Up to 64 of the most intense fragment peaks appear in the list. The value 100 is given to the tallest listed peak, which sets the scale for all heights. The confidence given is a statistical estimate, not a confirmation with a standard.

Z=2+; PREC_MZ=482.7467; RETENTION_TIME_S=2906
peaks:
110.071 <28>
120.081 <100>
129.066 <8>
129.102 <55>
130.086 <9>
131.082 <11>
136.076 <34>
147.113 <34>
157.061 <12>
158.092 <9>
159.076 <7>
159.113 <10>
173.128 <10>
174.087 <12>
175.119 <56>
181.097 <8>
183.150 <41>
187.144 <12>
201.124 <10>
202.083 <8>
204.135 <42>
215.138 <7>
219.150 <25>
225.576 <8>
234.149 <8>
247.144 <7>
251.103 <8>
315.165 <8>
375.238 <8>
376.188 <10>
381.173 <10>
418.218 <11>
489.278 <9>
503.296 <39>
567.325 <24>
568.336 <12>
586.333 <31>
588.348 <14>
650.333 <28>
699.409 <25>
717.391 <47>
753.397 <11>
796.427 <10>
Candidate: NSLM(+15.99)QSLR - 99%
Calculated mass: 963.4808 Da
Error: -2.0 ppm
Matched intensity: 23%
Bond coverage: 5 of 7
Neutral mass: 963.479 Da
Interpreted peaks: y1 (175.119), y3 (375.238), y4 (503.296), y5 (650.333), b2 (202.083), b3 (315.165), y1-NH3 (158.092), y5-CH4SO (586.333), a2 (174.087)

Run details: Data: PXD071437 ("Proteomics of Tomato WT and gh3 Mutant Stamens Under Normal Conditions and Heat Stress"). Derived from Solanum lycopersicum. Experimental condition: strain: Micro-Tom; material: stamens from 10 mm floral buds. The protease used was trypsin. Mass spectrometer used: Q Exactive.